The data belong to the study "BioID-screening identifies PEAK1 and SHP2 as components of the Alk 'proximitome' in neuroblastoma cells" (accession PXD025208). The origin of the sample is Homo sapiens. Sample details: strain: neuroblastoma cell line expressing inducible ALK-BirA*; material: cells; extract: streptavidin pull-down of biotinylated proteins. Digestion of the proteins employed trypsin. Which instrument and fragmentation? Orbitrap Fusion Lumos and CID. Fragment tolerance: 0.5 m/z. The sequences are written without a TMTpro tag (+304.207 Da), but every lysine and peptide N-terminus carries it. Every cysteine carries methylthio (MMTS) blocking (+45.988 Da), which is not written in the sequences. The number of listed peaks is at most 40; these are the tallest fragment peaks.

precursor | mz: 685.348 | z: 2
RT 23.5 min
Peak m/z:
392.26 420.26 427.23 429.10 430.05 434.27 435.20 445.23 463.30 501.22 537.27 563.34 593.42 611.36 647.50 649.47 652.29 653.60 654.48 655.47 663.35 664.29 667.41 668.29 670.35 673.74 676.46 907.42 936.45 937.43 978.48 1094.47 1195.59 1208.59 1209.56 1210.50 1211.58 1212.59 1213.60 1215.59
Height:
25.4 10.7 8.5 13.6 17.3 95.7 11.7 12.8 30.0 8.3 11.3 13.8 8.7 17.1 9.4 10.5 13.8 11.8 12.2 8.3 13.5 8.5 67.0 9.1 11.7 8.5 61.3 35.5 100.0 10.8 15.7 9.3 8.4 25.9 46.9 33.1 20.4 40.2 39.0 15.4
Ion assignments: 434.27 y4, 907.42 y9, 978.48 y10 +A, 392.26 b1 +S, 463.30 b2 +A, 647.50 b4 +PS, 936.45 b7 +SSD, 1094.47 b9 +SA, 1195.59 b10 +T, 445.23 b2-H2O or y9-H2O^2, 676.46 precursor-H2O^2, 435.20 y4 iso1, 937.43 b7 iso1
Assignment: SAPSSSDSATR (prob. 99%)
Elemental formula: C48[13C]7H93N15[15N]2O23
Calculated monoisotopic mass: 1368.6806 Da
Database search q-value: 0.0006
Source protein: Serine/threonine-protein phosphatase 6 regulatory subunit 1 (PPP6R1, Q9UPN7)
Residues: 813-823
Organism: Homo sapiens
Observed mass: 1368.681 Da